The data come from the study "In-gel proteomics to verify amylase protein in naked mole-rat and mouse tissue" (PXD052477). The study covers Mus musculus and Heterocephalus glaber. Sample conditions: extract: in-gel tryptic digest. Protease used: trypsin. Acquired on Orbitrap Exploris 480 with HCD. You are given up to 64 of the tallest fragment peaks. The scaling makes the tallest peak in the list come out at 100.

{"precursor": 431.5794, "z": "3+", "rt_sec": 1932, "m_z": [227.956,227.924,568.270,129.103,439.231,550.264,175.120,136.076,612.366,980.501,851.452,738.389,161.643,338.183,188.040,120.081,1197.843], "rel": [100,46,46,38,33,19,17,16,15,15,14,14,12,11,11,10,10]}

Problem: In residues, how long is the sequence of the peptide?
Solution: The peptide is 11 residues long.

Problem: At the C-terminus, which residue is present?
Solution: Residue: arginine (R).

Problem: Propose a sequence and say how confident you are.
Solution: LAKELGLETYR (confidence 99%)

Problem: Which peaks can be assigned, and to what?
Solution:
175.120 y1
338.183 y2
439.231 y3
568.270 y4
738.389 y6
851.452 y7
980.501 y8
612.366 b6
550.264 y4-H2O
136.076 Imm-Y

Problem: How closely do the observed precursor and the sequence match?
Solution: Error +2.1 ppm vs. calculated m/z 431.5785.

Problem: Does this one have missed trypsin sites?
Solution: Missed cleavage count: 1; located after K3.

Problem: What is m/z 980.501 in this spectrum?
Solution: m/z 980.501 is assigned as y8, that is, the last 8 residues (ELGLETYR), charge 1+.